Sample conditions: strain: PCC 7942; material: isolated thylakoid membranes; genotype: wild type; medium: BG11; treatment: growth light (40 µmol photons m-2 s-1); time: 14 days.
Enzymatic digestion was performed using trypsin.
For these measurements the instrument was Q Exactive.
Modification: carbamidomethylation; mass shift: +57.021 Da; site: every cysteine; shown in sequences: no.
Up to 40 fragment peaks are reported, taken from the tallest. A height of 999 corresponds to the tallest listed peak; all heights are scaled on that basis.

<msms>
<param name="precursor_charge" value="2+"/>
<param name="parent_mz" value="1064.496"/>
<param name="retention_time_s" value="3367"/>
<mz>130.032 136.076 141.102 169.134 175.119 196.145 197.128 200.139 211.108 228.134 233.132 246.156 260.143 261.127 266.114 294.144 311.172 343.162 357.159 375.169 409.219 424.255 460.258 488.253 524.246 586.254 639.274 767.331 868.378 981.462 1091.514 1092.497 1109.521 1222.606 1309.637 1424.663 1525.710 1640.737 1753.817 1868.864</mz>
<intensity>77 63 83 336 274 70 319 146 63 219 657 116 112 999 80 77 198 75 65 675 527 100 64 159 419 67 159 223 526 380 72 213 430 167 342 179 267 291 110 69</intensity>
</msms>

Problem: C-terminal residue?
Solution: Arginine, symbol R.

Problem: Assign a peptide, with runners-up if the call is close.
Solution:
#1 M[+15.9949]LNLDTDSIQLTQDDYAR: 0.99

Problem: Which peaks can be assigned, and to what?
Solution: [(261.127, "b2"), (375.169, "b3"), (233.132, "a2"), (409.219, "y3"), (868.378, "y7"), (1109.521, "y9"), (524.246, "y4"), (981.462, "y8"), (1309.637, "y11"), (197.128, "b2-CH4SO"), (1640.737, "y14"), (175.119, "y1"), (1525.710, "y13"), (767.331, "y6"), (228.134, "internal LN"), (1092.497, "y9-NH3"), (311.172, "b3-CH4SO"), (1424.663, "y12"), (1222.606, "y10"), (488.253, "b4"), (639.274, "y5"), (200.139, "internal LN-CO"), (246.156, "y2"), (1753.817, "y15"), (424.255, "b4-CH4SO"), (343.162, "internal NLD"), (1091.514, "y9-H2O"), (586.254, "b5-NH3"), (357.159, "b3-H2O"), (460.258, "a4"), (136.076, "imm(Y)")]

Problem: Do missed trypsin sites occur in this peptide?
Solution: Count: 0.

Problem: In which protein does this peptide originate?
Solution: Rhodanese-like (Synpcc7942_0158, Q31RX9), residues 1 to 18 (not unique: other genes encoding it, 2).